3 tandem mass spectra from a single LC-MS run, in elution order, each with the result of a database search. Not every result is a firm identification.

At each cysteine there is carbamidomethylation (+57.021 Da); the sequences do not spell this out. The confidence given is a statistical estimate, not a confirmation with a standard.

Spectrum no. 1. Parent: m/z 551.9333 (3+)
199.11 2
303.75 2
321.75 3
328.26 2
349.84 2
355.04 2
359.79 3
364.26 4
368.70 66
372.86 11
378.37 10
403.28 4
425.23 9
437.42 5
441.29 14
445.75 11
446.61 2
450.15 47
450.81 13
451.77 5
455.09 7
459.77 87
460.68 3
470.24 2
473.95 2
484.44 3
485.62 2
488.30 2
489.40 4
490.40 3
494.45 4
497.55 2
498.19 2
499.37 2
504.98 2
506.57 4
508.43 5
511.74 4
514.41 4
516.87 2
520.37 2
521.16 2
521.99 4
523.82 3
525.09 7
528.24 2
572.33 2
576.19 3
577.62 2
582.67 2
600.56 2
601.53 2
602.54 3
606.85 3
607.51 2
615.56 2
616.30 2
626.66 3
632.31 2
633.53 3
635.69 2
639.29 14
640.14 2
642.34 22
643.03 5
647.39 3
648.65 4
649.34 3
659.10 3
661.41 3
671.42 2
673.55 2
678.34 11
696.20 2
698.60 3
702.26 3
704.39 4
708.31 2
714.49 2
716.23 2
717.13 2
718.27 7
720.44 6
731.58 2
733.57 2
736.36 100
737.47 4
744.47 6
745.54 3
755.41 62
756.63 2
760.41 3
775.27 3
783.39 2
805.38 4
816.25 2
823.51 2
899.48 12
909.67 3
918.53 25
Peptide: ERPTSAIYPSDS[Formyl]FR (60%) / ERPTSAIYPS[Formyl]DSFR (20%)
Too few site-determining ions to place the modification firmly.
Annotation, taking the likeliest candidate:
639.29,y5
736.36,y6
368.70,y6^2
899.48,y7
450.15,y7^2
642.34,b6
755.41,b7
378.37,b7^2
918.53,b8
459.77,b8^2
441.29,y7-H2O^2
640.14,y5 M+1

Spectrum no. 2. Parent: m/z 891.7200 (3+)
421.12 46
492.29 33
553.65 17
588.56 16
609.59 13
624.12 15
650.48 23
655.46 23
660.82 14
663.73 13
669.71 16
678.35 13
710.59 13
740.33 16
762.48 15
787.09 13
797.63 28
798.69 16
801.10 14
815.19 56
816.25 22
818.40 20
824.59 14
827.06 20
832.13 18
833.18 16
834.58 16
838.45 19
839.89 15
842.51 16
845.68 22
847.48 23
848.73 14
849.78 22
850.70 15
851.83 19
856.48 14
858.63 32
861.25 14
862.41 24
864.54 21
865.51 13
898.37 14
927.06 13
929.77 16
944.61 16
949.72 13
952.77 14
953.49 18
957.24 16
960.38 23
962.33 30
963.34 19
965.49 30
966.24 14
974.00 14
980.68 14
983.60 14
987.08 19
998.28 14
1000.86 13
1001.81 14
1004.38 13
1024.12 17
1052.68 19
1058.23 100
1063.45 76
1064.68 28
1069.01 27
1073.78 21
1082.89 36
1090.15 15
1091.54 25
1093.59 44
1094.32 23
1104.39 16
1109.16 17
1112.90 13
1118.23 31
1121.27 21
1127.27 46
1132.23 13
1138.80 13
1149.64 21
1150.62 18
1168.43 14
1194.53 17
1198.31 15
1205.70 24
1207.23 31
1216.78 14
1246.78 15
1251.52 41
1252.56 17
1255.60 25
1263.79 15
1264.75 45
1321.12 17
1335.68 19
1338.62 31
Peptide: YTN[Deamidated]GHLFTTISVSGMTM[Oxidation]CYACNK (85%)
Mods: deamidation on N3 and oxidation on M17
Annotation:
421.12,y3
492.29,y4
655.46,y5
815.19,y6
962.33,y7
1063.45,y8
1194.53,y9
1251.52,y10
1338.62,y11
669.71,y11^2
1149.64,b10
1335.68,b12
856.48,b16^2
1091.54,b19^2
1127.27,b20^2
1207.23,b21^2
1118.23,b20-H2O^2
816.25,y6 M+1
963.34,y7 M+1
1150.62,b10 M+1
1252.56,y10 M+1

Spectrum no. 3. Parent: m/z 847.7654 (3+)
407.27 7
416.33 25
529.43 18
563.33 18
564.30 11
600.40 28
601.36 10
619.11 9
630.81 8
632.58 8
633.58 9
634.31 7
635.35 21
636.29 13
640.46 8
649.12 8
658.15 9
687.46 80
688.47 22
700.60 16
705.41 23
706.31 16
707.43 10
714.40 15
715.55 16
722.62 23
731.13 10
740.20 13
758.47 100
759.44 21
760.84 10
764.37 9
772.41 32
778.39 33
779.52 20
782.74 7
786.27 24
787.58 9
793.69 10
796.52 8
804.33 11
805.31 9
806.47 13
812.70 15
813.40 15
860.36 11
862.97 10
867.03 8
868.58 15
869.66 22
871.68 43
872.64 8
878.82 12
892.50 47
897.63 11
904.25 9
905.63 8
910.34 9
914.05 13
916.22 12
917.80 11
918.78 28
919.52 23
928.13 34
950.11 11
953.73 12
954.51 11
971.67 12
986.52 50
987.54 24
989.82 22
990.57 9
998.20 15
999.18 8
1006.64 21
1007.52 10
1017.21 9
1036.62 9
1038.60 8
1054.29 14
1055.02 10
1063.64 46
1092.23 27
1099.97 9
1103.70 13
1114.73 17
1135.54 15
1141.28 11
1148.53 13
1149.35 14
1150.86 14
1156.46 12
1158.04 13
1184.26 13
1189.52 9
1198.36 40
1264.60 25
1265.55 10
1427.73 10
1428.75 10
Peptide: ILQNS[Formyl]HGVEEEYQDLASALGLVK (75%)
Annotation:
416.33,y4
529.43,y5
600.40,y6
687.46,y7
758.47,y8
871.68,y9
986.52,y10
1114.73,y11
1158.04,y21^2
772.41,y21^3
1135.54,b10
1264.60,b11
1427.73,b12
714.40,b12^2
892.50,b15^2
928.13,b16^2
971.67,b17^2
1063.64,b19^2
1092.23,b20^2
1148.53,b21^2
1198.36,b22^2
778.39,b7 or b13^2
601.36,y6 M+1
688.47,y7 M+1
759.44,y8 M+1
872.64,y9 M+1
987.54,y10 M+1
1265.55,b11 M+1
1428.75,b12 M+1

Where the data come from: Species in the dataset: Mus musculus and Rattus norvegicus. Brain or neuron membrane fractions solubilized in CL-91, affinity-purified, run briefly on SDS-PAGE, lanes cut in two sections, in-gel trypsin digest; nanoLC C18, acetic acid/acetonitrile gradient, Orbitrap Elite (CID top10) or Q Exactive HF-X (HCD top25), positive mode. Experimental condition: material: brain membrane fraction; genotype: NRX3 knockout; treatment: affinity purification with anti-NRX3; method: Orbitrap Elite, CID top10. The digesting enzyme was trypsin. Frag. method: CID. Fragment masses are of low resolution, good to about 0.5 m/z.